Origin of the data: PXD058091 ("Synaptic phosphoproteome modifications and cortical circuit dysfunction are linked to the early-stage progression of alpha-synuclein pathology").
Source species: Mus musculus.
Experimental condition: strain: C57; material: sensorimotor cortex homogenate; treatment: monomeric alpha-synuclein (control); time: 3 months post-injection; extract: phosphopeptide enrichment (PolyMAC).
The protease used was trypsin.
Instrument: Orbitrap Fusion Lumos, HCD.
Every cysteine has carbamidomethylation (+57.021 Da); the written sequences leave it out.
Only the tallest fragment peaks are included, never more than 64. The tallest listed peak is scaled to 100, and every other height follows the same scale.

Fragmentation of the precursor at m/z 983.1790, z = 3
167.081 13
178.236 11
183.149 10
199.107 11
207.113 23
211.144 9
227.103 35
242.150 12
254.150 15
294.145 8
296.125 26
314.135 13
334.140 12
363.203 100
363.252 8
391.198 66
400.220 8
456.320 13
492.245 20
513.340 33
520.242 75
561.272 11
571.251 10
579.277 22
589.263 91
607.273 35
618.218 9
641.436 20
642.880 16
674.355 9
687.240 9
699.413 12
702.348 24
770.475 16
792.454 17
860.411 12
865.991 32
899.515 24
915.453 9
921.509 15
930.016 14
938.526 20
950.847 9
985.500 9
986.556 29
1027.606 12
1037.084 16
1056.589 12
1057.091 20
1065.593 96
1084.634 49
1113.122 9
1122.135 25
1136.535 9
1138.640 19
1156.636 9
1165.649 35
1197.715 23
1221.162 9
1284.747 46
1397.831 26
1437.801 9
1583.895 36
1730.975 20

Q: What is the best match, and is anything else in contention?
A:
1) [Gln->pyro-Glu]-QLS[Phospho]PESLGTLQFGELSLGKEEKGPLVK (very high, 99%)

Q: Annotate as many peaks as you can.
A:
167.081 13 unassigned
178.236 11 unassigned
183.149 10 int(PL-CO)
199.107 11 int(PE-CO)
207.113 23 b2-H2O+
211.144 9 int(PL)
227.103 35 int(PE)
242.150 12 int(LQ)
254.150 15 unassigned
294.145 8 b3-H3PO4+
296.125 26 int(PES-H2O)
314.135 13 int(PES)
334.140 12 int(FGE)
363.203 100 unassigned
363.252 8 unassigned
391.198 66 b4-H3PO4+
400.220 8 int(GTLQ)
456.320 13 y4+
492.245 20 unassigned
513.340 33 y5+
520.242 75 b5-H3PO4+
561.272 11 unassigned
571.251 10 unassigned
579.277 22 unassigned
589.263 91 unassigned
607.273 35 b6-H3PO4+
618.218 9 b5+
641.436 20 y6+
642.880 16 y12++
674.355 9 unassigned
687.240 9 b6-H2O+
699.413 12 y13++
702.348 24 unassigned
770.475 16 y7+
792.454 17 y15++
860.411 12 unassigned
865.991 32 y16++
899.515 24 y8+
915.453 9 unassigned
921.509 15 y17-NH3++
930.016 14 y17++
938.526 20 unassigned
950.847 9 unassigned
985.500 9 unassigned
986.556 29 y18++
1027.606 12 y9+
1037.084 16 y19++
1056.589 12 y20-H2O++
1057.091 20 y20-NH3++
1065.593 96 y20++
1084.634 49 y10+
1113.122 9 y21-H2O++
1122.135 25 y21++
1136.535 9 unassigned
1138.640 19 unassigned
1156.636 9 y22-H2O++
1165.649 35 y22++
1197.715 23 y11+
1221.162 9 y23-H2O++
1284.747 46 y12+
1397.831 26 y13+
1437.801 9 unassigned
1583.895 36 y15+
1730.975 20 y16+

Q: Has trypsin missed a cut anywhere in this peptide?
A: Count: 2. Location: after K19 and K22.

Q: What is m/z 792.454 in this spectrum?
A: m/z 792.454 is identified as y15++, representing the last 15 residues (GELSLGKEEKGPLVK), charge 2+.

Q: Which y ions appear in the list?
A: y4, y5, y6, y7, y8, y9, y10, y11, y12, y13, y15, y16, y17, y18, y19, y20, y21 and y22.

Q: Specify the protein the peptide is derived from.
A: Microtubule-associated protein 1A (Map1a, Q9QYR6), residues 1203 to 1229.